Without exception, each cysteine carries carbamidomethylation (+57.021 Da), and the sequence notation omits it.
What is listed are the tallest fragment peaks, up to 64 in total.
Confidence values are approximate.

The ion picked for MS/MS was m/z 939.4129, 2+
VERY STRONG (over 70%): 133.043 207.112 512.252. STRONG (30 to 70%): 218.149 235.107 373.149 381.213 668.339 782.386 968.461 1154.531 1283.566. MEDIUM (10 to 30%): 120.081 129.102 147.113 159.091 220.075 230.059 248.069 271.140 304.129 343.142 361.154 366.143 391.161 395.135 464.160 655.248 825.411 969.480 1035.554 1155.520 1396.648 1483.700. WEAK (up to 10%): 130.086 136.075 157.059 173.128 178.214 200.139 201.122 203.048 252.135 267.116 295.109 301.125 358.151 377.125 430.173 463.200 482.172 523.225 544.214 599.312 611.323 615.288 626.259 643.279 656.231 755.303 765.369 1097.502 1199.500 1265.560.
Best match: SFCSIEGEWNGVMYAK (high)
Mods: only the fixed ones; Precursor mass error: -0.6 ppm; Cleavages seen: 14 of 15; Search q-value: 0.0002; Order not shown by the fragments: S1-F2
Ions assigned: 147.113 is y1 | 218.149 is y2 | 381.213 is y3 | 512.252 is y4 | 611.323 is y5 | 668.339 is y6 | 782.386 is y7 | 968.461 is y8 | 1097.502 is y9 | 1154.531 is y10 | 1283.566 is y11 | 1396.648 is y12 | 1483.700 is y13 | 235.107 is b2 | 395.135 is b3 | 482.172 is b4 | 129.102 is y1-H2O | 130.086 is y1-NH3 | 200.139 is y2-H2O | 201.122 is y2-NH3 | 765.369 is y7-NH3 | 1265.560 is y11-H2O | 377.125 is b3-H2O | 464.160 is b4-H2O | 207.112 is a2 | 220.075 is internal CS-CO | 230.059 is internal CS-H2O | 248.069 is internal CS | 267.116 is internal MY-CO | 271.140 is internal NGV | 295.109 is internal MY | 343.142 is internal CSI-H2O | 358.151 is internal WNG | 361.154 is internal CSI | 373.149 is internal GEW | 430.173 is internal EWN | 120.081 is imm. F | 133.043 is imm. C(cam) | 136.075 is imm. Y | 159.091 is imm. W

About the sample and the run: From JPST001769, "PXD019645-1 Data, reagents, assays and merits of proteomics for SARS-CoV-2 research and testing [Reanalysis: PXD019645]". Protease for the digest: trypsin. The instrument was Orbitrap Fusion Lumos.